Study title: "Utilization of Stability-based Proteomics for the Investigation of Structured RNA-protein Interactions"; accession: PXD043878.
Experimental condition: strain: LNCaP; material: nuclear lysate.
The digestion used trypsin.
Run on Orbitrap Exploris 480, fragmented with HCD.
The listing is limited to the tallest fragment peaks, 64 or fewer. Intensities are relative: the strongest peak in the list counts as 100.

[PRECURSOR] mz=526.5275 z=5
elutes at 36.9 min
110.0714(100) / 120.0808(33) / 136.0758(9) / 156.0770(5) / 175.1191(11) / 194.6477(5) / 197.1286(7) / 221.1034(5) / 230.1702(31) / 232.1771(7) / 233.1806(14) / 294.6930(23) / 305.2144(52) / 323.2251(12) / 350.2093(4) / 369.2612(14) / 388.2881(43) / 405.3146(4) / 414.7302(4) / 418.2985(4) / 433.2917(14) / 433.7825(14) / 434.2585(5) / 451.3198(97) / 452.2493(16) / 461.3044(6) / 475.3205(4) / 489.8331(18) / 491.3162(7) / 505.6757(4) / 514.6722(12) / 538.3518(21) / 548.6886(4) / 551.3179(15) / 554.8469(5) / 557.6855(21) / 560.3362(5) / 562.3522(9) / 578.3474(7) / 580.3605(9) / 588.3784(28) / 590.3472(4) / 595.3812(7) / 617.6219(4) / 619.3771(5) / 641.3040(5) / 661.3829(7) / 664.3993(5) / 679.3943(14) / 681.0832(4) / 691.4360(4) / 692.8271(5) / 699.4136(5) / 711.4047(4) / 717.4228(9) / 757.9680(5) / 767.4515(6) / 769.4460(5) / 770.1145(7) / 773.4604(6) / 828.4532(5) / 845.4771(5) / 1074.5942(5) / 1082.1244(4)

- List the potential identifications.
  [TMTpro]-K[TMTpro]QIMK[TMTpro]EIQEHK[TMTpro]
Confidence: 99%

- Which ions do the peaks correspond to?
  110.0714  imm. H
294.6930  y2^2
305.2144  intact tag
350.2093  y3-18^2
369.2612  b1^2
414.7302  y4-17^2
433.2917  b2^2
451.3198  y1
489.8331  b3^2
514.6722  b5^3
557.6855  b6^3
562.3522  internal K[TMTpro]E
588.3784  y2
595.3812  b7^3
681.0832  b9^3
699.4136  y3-18
717.4228  y3
828.4532  y4-17
845.4771  y4

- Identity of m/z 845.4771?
  Ion: y4. m/z: 845.4771. Corresponds to the last 4 residues (QEHK), charge 1+.

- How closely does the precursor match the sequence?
  That is an error of +2.7 ppm, since the calculated m/z is 526.5261.

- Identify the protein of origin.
  Septin-7 (SEPTIN7, Q16181), residues 209 to 219.

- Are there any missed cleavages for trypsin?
  2 found, after K1 and K5.